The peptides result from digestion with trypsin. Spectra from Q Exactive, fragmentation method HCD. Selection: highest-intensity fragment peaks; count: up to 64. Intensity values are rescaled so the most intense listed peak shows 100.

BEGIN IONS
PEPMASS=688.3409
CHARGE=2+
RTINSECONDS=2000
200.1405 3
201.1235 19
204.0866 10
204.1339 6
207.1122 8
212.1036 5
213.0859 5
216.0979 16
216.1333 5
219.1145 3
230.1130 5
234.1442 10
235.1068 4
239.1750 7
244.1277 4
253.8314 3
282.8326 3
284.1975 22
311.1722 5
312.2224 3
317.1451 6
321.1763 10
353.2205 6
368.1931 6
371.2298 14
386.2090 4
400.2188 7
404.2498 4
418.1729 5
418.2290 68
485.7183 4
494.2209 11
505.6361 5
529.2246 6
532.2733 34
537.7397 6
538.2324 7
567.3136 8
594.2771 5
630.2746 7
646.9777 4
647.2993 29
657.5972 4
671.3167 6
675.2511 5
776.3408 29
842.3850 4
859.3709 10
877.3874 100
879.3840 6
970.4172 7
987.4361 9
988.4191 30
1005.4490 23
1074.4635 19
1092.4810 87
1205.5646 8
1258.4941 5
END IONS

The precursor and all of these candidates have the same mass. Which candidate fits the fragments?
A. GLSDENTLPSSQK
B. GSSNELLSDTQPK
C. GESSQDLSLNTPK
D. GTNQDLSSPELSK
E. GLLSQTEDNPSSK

E, i.e. GLLSQTEDNPSSK.

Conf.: 0.99
Assignments: y2 at 234.1442 | y3 at 321.1763 | y4 at 418.2290 | y5 at 532.2733 | y6 at 647.2993 | y7 at 776.3408 | y8 at 877.3874 | y9 at 1005.4490 | y10 at 1092.4810 | y11 at 1205.5646 | b3 at 284.1975 | b4 at 371.2298 | y2-H2O at 216.1333 | y4-H2O at 400.2188 | y6-NH3 at 630.2746 | y8-H2O at 859.3709 | y9-H2O at 987.4361 | y9-NH3 at 988.4191 | y9-H2O²⁺ at 494.2209 | y10-H2O at 1074.4635 | y10-H2O²⁺ at 537.7397 | y10-NH3²⁺ at 538.2324 | y11-H2O²⁺ at 594.2771 | b4-H2O at 353.2205 | internal-LS at 201.1235 | internal-NP at 212.1036 | internal-SQ at 216.0979 | internal-QT at 230.1130 | internal-SQT at 317.1451